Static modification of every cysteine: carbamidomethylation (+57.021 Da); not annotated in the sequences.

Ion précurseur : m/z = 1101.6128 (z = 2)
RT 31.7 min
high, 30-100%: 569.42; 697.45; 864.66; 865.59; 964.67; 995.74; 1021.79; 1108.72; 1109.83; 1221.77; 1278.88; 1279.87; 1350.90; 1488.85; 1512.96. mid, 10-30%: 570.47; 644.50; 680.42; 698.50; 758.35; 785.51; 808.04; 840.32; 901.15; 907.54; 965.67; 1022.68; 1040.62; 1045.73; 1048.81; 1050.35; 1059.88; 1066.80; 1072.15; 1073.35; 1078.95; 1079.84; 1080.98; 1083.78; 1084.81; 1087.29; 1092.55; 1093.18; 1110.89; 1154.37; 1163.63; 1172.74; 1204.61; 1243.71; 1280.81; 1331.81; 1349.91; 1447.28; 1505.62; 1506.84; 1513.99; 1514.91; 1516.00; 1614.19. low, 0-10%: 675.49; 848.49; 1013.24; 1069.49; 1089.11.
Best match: IVFDNTYAGLSGPAVKPIALR
Confidence: 0.99
Theoretical neutral mass: 2201.2208 Da; Precursor mass error: -4.4 ppm; Intensity explained: 61%; Backbone bonds with an ion: 11 of 20; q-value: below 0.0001; Taxon: Eubacterium limosum; Neutral mass: 2201.211 Da; Order not shown by the fragments: I1-V2, F3-D4, N5-T6, P13-V15, P17-R21
Peaks accounted for: y5+ (569.42); y5+ isotope (570.47); y14++ (675.49); y6+ (697.45); y6+ isotope (698.50); y17++ (864.66); b8-NH3+ (907.54); y9+ (964.67); y9+ isotope (965.67); y19++ (995.74); y10+ (1021.79); y10+ isotope (1022.68); precursor-H2O++ (1092.55); y11+ (1108.72); y11+ isotope (1109.83); b11-H2O+ (1163.63); y12+ (1221.77); y13+ (1278.88); y13+ isotope (1279.87); y14-H2O+ (1331.81); y14+ (1349.91); y15+ (1512.96); y15+ isotope (1513.99)

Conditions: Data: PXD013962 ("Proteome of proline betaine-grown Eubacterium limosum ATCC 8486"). Species of origin: Eubacterium limosum. Anaerobic cultures harvested at OD600 0.45; cryogrinding, RIPA and urea/thiourea lysis, TCA precipitation, trypsin digestion; 2D LC (high-pH C18, 8 fractions, then low-pH C18) on Orbitrap Fusion with CID/ETD ion-trap MS2. Experimental condition: strain: ATCC 8486; material: cells; medium: defined medium with 50 mM proline betaine; treatment: growth substrate proline betaine. Cleaved with trypsin. Spectra were acquired on Orbitrap Fusion. Low-resolution MS/MS; allow 0.5 m/z on fragment masses.